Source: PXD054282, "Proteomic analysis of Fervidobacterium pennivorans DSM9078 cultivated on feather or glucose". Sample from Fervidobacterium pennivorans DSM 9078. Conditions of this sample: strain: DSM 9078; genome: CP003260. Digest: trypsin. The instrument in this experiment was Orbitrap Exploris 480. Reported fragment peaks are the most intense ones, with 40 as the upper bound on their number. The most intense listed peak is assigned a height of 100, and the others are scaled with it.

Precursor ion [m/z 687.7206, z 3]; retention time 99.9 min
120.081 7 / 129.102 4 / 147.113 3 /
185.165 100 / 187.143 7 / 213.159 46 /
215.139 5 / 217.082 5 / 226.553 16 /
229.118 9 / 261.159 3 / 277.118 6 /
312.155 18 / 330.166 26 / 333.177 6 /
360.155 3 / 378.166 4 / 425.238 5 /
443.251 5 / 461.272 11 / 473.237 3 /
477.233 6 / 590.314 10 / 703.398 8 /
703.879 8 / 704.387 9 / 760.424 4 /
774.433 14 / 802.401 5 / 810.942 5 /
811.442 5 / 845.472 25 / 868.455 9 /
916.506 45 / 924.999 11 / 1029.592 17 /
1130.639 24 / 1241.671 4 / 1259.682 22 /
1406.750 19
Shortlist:
- LVIDTLFETIAAALEKGEK	near certain, 99%
PTMs: none; Formula: C94H157N21O30; Backbone bonds with an ion: 16 of 18; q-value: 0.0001; Protein's organism: Fervidobacterium pennivorans
Assignments:
mz,ion
147.11,y1 +K
333.18,y3 +GE
461.27,y4 +K
590.31,y5 +E
703.40,y6 +L
774.43,y7 +A
845.47,y8 +A
916.51,y9 +A
1029.59,y10 +I
1130.64,y11 +T
1259.68,y12 +E
1406.75,y13 +F
703.88,y13++
760.42,y14++ +L
810.94,y15++ +T
868.46,y16++ +D
925.00,y17++ +I
213.16,b2 +LV
129.10,y1-H2O
1241.67,y12-H2O
185.17,a2
187.14,internal TL-CO
215.14,internal TL
217.08,internal DT
229.12,internal ID
261.16,internal LF
277.12,internal FE
312.16,internal IDT-H2O
330.17,internal IDT
360.16,internal FET-H2O
378.17,internal FET
443.25,internal IDTL
477.23,internal DTLF
120.08,immonium F
811.44,y15++ isotope